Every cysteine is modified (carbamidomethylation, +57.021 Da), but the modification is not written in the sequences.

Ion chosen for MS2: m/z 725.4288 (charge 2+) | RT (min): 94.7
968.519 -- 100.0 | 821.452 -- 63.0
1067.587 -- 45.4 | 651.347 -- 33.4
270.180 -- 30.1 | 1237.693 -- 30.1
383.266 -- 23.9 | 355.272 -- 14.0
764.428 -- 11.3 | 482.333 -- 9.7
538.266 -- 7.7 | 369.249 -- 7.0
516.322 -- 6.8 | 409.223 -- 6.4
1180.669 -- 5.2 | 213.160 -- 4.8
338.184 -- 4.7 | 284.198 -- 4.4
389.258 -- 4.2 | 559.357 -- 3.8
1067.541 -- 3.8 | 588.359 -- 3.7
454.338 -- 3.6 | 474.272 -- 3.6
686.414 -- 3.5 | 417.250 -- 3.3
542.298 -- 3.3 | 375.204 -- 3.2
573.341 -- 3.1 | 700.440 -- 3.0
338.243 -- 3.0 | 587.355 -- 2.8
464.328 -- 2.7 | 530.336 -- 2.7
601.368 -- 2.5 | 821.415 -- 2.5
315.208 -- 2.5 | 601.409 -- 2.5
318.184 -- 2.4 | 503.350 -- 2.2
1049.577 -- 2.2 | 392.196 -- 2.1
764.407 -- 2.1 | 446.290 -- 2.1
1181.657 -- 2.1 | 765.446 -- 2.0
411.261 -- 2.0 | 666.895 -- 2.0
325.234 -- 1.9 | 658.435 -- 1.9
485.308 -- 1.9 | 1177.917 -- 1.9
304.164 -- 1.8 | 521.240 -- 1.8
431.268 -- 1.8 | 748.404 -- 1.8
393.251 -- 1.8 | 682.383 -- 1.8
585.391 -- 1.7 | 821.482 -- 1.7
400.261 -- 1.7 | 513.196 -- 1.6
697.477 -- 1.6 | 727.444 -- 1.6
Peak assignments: no assignments
Proposed sequence: no reliable match
Neutral mass: 1448.843 Da

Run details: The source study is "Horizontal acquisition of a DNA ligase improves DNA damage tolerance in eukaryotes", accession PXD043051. Sample from Adineta vaga. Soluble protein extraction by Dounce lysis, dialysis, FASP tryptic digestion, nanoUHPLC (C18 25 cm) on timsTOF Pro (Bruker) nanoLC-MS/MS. Sample conditions: material: whole animal soluble protein extract. Proteolysis: trypsin. Instrument used: timsTOF Pro.